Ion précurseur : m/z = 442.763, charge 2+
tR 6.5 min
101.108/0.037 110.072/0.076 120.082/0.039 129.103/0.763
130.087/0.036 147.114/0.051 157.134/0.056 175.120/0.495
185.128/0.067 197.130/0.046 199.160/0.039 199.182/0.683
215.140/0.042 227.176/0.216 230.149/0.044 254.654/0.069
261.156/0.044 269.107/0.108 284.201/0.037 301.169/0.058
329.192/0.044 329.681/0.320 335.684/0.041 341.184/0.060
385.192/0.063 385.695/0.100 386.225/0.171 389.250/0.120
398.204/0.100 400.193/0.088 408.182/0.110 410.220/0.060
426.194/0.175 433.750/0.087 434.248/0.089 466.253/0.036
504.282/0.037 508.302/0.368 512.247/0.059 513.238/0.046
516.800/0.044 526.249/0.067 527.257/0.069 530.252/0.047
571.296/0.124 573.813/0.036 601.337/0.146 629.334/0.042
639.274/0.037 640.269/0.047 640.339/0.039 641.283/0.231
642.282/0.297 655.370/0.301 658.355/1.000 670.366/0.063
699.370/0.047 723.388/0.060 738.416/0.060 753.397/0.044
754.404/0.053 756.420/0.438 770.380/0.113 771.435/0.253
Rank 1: LLGPDKNK
Match probability: 0.90
Modified residues: none
Calculated monoisotopic mass: 883.5127 Da
Backbone bonds with an ion: 7 of 7
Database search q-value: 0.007
Protein match: Methylamine utilization protein (C3Y92_13750, A0A4P6HS95)
Residues whose order the peaks leave open: none
Assignments:
- 658.355: y6
- 129.103: y1-H2O
- 199.182: a2
- 329.681: y6++
- 771.435: y7
- 227.176: b2
- 386.225: y7++
- 601.337: y5
- 389.250: y3
- 398.204: int. GPDK
- 434.248: p-NH3++
- 433.750: p-H2O++
- 341.184: int. PDK
- 738.416: b7
- 301.169: y5++
- 754.404: y7-NH3
- 147.114: y1
- 261.156: y2
- 640.339: y6-H2O
- 504.282: y4
- 284.201: b3
- 101.108: imm. K
- 130.087: y1-NH3

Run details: Sample conditions: material: cells; genotype: wild type; treatment: electron donor: ethanol; dose: 20 mM; medium: sulfate basal medium with cobalt and vitamin B12; time: mid-exponential phase. The digest was prepared with trypsin. Which instrument and fragmentation? Orbitrap Exploris 480 and HCD.